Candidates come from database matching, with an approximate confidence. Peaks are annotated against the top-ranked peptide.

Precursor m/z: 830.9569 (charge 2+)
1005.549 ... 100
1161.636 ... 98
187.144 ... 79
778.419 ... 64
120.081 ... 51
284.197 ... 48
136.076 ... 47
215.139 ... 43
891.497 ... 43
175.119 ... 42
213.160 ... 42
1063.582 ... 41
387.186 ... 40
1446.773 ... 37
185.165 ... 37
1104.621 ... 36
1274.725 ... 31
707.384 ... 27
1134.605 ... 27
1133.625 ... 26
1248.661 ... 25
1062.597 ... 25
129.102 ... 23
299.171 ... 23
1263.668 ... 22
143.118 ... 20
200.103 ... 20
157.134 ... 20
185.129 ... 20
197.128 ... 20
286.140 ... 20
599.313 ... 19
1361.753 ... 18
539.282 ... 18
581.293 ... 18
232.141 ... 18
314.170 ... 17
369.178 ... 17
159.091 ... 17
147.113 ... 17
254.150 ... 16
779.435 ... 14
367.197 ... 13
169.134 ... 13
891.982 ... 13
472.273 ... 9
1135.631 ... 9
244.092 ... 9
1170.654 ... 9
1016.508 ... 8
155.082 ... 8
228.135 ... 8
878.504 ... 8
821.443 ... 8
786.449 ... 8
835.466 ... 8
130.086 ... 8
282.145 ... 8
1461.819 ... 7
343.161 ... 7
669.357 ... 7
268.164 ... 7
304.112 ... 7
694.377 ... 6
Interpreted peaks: [(175.119, "y1 +R"), (232.141, "y2 +G"), (707.384, "y6"), (778.419, "y7 +A"), (891.497, "y8 +I"), (1005.549, "y9 +N"), (1104.621, "y10 +V"), (1161.636, "y11 +G"), (1274.725, "y12 +L"), (1446.773, "y14 +GD"), (215.139, "b2 +TL"), (387.186, "b4 +GD"), (197.128, "b2-H2O"), (254.150, "b3-H2O"), (369.178, "b4-H2O"), (539.282, "b6-H2O"), (187.144, "a2"), (157.134, "internal-IA-CO"), (185.129, "internal-IA"), (228.135, "internal-NI"), (286.140, "internal-LGD"), (299.171, "internal-NIA"), (343.161, "internal-GDLG"), (120.081, "Imm-F")]
Potential peptides:
1) TLGDLGVNIANFTLGR, probability 99%
Modified residues: none; Monoisotopic mass: 1659.8944 Da; Share of listed intensity explained: 56%; Cleavage: one end was not made by the enzyme; Order not shown by the fragments: T1-L2, G3-D4, N11-L14

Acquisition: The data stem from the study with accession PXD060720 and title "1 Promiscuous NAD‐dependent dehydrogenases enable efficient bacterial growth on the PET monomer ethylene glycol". The sample originates from Paracoccus denitrificans SD1. The sample: material: cells. Enzyme: trypsin. Instrument: Orbitrap Exploris 480 (fragmentation by HCD).